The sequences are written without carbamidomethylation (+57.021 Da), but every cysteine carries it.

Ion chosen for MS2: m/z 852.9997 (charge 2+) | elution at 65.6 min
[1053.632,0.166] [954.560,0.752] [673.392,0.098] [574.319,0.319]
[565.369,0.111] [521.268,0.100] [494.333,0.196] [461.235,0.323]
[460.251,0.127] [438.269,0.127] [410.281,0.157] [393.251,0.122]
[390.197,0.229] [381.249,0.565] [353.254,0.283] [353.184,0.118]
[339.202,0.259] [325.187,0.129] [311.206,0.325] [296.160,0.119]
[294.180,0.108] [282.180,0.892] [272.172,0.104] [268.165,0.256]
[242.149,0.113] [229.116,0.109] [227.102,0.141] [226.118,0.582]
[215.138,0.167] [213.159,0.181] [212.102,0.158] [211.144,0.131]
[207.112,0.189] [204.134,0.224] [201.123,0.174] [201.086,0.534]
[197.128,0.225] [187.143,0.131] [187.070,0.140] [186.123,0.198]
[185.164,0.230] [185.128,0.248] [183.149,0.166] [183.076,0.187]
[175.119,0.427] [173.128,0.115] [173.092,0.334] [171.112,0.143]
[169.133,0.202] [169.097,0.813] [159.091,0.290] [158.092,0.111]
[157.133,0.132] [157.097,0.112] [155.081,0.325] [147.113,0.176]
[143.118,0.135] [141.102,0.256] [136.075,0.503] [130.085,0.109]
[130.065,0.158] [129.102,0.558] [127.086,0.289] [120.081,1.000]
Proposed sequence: EAIGPALVPALVLAGEGK
Estimated probability: 99%
Competing matches: nothing close
Modifications: none | Error: +1.6 ppm | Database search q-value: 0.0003 | Measured neutral mass: 1703.985 Da | Order not fixed by the main ion series: E1-A2, I3-L7, P9-L11, G15-E16
What each peak is:
m/z 147.11: y1
m/z 204.13: y2
m/z 390.20: y4
m/z 461.24: y5
m/z 574.32: y6
m/z 673.39: y7
m/z 954.56: y10
m/z 1053.63: y11
m/z 201.09: b2
m/z 129.10: y1-H2O
m/z 130.09: y1-NH3
m/z 186.12: y2-H2O
m/z 183.08: b2-H2O
m/z 296.16: b3-H2O
m/z 353.18: b4-H2O
m/z 521.27: b6-H2O
m/z 173.09: a2
m/z 226.12: internal GPA
m/z 242.15: internal AIG
m/z 268.17: internal IGP
m/z 282.18: internal PAL
m/z 339.20: internal AIGP
m/z 381.25: internal PALV
m/z 494.33: internal PALVL
m/z 565.37: internal PALVLA

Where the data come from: Protein cleavage by trypsin. Fragmented using HCD.